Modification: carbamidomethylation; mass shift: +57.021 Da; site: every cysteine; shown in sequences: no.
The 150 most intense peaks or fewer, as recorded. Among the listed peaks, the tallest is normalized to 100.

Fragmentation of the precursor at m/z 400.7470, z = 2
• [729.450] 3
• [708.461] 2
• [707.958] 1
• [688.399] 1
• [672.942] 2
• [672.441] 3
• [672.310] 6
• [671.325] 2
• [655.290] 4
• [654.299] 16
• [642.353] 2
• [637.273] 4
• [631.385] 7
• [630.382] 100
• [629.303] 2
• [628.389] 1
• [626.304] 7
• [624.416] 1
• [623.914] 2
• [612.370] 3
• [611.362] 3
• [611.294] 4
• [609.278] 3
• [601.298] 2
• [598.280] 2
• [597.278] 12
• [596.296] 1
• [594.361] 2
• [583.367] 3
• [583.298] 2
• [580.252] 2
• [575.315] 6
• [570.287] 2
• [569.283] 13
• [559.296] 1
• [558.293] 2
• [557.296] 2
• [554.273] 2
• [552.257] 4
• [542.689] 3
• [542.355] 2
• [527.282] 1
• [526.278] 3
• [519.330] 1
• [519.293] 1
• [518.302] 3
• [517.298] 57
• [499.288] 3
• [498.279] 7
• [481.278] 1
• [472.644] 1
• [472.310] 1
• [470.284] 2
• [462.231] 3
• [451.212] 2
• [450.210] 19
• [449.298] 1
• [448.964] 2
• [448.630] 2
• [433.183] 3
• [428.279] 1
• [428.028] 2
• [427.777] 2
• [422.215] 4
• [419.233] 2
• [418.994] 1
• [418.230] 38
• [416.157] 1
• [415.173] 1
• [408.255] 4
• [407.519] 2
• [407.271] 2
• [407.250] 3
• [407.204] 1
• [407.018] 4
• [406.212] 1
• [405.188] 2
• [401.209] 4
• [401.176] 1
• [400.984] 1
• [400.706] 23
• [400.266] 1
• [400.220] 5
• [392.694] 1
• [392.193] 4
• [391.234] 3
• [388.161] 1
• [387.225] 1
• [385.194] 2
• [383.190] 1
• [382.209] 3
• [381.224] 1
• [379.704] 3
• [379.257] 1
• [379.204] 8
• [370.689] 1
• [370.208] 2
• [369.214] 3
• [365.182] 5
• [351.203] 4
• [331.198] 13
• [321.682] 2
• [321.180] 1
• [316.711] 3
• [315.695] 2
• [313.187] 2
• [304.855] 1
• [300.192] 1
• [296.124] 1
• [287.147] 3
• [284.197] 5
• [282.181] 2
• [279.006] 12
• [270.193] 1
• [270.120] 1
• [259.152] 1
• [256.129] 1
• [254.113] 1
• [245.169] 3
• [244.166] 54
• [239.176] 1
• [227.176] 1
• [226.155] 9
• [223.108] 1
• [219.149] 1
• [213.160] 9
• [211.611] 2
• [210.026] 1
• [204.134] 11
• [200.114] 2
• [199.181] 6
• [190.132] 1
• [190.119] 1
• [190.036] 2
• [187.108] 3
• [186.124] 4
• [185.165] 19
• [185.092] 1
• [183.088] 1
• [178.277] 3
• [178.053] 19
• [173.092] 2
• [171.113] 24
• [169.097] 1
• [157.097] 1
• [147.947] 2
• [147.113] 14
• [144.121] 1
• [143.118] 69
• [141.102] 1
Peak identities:
147.113  y1 +K
244.166  y2 +P
331.198  y3 +S
418.230  y4 +S
517.298  y5 +V
259.152  y5++
630.382  y6 +I
315.695  y6++
729.450  y7 +V
171.113  b2 +AV
284.197  b3 +I
226.155  y2-H2O
313.187  y3-H2O
400.220  y4-H2O
612.370  y6-H2O
143.118  a2
157.097  internal-SP-CO
169.097  internal-VS-H2O
185.092  internal-SP
185.165  internal-VI-CO
187.108  internal-VS
213.160  internal-VI
282.181  internal-IVS-H2O
300.192  internal-IVS
387.225  internal-IVSS
144.121  a2 isotope
245.169  y2 isotope
419.233  y4 isotope
518.302  y5 isotope
631.385  y6 isotope
Peptide call: AVIVSSPK
ID confidence: almost certain
Monoisotopic mass: 799.4804 Da
Mass error: -1.1 ppm
Share of listed intensity explained: 55%
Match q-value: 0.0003
Source protein: Zinc finger protein 638 (ZNF638, Q14966)
Position in protein: 1396-1403
Observed mass: 799.479 Da
Order not shown by the fragments: none

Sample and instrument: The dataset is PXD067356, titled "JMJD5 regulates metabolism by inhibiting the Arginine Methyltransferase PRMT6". Organisms in this study: Homo sapiens and Mus musculus. Recorded for this sample: genotype: JMJD5 catalytically dead mutant. Protease: trypsin. The measurements used Orbitrap Fusion Lumos as the mass spectrometer and HCD for fragmentation.